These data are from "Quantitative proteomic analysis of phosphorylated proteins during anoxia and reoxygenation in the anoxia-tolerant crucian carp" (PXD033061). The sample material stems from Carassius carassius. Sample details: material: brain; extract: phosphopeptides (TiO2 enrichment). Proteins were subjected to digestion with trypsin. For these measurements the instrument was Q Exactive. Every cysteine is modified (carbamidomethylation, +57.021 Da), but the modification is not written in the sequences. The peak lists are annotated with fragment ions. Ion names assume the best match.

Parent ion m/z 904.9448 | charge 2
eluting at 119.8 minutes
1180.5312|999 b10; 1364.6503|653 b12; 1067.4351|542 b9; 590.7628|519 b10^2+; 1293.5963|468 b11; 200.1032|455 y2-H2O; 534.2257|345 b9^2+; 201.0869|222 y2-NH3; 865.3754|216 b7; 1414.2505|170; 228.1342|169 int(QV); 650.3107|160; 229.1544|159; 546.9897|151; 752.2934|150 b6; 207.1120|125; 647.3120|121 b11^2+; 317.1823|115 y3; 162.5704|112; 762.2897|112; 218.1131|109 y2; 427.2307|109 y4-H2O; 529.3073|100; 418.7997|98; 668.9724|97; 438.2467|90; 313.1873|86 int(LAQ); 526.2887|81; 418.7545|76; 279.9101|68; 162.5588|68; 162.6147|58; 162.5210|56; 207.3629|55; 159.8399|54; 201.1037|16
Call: NNHQEEISDLLAQVQA
How sure: 99%
Molecular formula: C75H121N23O29 | Error: +2.8 ppm | Backbone bonds with an ion: 8 of 15 | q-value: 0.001 | Measured neutral mass: 1807.875 Da | Specificity: one end was not made by the enzyme | Residues the ladder does not order: N1-E6, S8-D9, Q15-A16